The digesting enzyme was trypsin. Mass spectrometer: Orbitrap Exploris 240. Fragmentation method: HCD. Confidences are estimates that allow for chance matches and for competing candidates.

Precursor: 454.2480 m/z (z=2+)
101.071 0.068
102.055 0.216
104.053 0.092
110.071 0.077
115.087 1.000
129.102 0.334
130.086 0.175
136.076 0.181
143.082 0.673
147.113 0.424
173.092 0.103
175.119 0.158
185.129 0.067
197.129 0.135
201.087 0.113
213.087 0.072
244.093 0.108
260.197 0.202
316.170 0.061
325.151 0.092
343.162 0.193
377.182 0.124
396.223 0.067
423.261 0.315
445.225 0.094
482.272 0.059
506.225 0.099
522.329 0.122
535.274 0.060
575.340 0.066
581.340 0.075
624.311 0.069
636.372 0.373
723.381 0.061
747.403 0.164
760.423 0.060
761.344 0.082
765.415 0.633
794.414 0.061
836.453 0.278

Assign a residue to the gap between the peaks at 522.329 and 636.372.
The gap amounts to 114.043; the matching residue is asparagine (N) at residue mass 114.043.

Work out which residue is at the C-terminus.
Residue: lysine (K).

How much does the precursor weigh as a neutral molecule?
By the relation M = (m/z − 1.00728) × 2, M is 906.481 Da.

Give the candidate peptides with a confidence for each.
AAENVYIK (99%)

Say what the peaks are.
- 102.055: Imm-E
- 115.087: a2
- 129.102: y1-H2O
- 130.086: y1-NH3
- 136.076: Imm-Y
- 143.082: b2
- 147.113: y1
- 173.092: int. AE-CO
- 201.087: int. AE
- 244.093: int. EN
- 260.197: y2
- 325.151: int. ENV-H2O
- 343.162: int. ENV
- 377.182: int. NVY
- 423.261: y3
- 506.225: int. ENVY
- 522.329: y4
- 636.372: y5
- 747.403: y6-H2O
- 765.415: y6
- 836.453: y7

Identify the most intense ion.
m/z 115.087 is assigned as a2, that is, the first 2 residues (AA), charge 1+, minus CO.